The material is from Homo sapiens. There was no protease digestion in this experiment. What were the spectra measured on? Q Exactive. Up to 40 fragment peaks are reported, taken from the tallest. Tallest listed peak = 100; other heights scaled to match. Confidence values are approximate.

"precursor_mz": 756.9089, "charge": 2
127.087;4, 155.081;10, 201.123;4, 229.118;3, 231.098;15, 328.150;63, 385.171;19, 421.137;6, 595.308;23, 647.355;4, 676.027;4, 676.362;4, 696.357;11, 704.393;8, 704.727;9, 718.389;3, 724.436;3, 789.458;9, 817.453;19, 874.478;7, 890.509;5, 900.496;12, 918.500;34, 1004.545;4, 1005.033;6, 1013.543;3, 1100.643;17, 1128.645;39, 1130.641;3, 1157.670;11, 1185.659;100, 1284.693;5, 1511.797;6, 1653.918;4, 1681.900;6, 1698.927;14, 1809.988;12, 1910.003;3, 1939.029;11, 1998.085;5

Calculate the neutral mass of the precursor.
It is 1511.803 Da, since (m/z − 1.00728) × 2 gives that value.

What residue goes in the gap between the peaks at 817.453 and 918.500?
The difference is 101.047, which corresponds to threonine (T), residue mass 101.048.

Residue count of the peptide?
The peptide has 14 residues.

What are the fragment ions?
231.098 y2, 328.150 y3, 385.171 y4, 595.308 y6, 696.357 y7, 1284.693 y12, 229.118 b2, 647.355 b5, 718.389 b6, 817.453 b7, 918.500 b8, 1128.645 b10, 1185.659 b11, 1004.545 y10-H2O, 900.496 b8-H2O, 201.123 a2, 789.458 a7, 890.509 a8, 1100.643 a10, 1157.670 a11, 127.087 internal GP-CO, 155.081 internal GP

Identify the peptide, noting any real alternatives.
* VEVYRAVTPLGPPD | high

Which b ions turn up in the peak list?
b2, b5, b6, b7, b8, b10 and b11.

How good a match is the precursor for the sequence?
From the calculated m/z, 756.9065, an error of +3.2 ppm follows.

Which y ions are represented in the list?
y2, y3, y4, y6, y7 and y12.

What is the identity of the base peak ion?
You are looking at b11 at m/z 1185.659, which corresponds to the first 11 residues (VEVYRAVTPLG), charge 1+.